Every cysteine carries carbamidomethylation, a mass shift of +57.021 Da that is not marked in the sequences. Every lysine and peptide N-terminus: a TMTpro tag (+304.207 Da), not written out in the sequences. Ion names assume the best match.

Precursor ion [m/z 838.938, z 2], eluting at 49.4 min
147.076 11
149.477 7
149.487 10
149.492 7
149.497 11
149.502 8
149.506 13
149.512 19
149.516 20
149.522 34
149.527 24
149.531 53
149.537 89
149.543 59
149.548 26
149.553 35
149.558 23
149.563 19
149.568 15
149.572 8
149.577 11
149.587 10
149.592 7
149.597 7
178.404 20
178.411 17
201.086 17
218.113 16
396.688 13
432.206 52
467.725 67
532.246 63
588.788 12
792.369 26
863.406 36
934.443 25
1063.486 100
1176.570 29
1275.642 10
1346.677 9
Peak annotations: y1 147.076, y2-NH3 201.086, y2 218.113, b4 792.369, b5 863.406, b6 934.443, b7 1063.486, b8 1176.570, b9 1275.642, b10 1346.677
Top hit: NEEDAAELVALAQ (almost certain, 99%)
Monoisotopic mass: 1675.8589 Da | Intensity explained: 27% | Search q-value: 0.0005 | From protein: Ubiquitin-like modifier-activating enzyme 1 (UBA1, P22314) | Protein positions: 351-363 | Species: Homo sapiens | Specificity: one end was not made by the enzyme | Stretches of unproven order: N1-D4

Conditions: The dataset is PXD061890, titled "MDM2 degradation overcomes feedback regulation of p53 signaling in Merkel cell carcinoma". Organism(s): Homo sapiens. Enzymatic digestion was performed using trypsin. Note that the data were acquired on Orbitrap Fusion Lumos with HCD fragmentation.